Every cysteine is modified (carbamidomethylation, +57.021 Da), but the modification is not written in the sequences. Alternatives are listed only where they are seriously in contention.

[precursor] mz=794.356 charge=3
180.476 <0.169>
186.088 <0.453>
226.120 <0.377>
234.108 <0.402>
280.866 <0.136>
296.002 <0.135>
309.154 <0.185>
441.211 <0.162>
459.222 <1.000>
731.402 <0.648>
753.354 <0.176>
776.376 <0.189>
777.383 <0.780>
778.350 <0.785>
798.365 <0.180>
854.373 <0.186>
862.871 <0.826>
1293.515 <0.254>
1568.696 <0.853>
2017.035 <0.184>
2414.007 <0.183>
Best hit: KSDDAPAQSEDHTNVEPTPGATN (confidence 60%); alternatively none of these (confidence 40%)
Observed mass: 2380.046 Da
Assignments: 226.120 (internal-PGA), 234.108 (y2), 441.211 (y5-H2O), 459.222 (y5), 798.365 (b15++), 854.373 (b16-NH3++), 862.871 (b16++), 1568.696 (y15)

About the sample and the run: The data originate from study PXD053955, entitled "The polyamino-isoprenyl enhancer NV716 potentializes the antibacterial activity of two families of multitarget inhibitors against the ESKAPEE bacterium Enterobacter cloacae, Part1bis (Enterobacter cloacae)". Biological source: Enterobacter cloacae. Sample conditions: strain: ATCC 23355; material: cell lysate; extract: streptavidin enrichment of click-labelled proteins. enzyme=trypsin. The spectra were recorded on Q Exactive Plus. Fragment m/z values are singly charged equivalents where a charge could be assigned, and as recorded otherwise.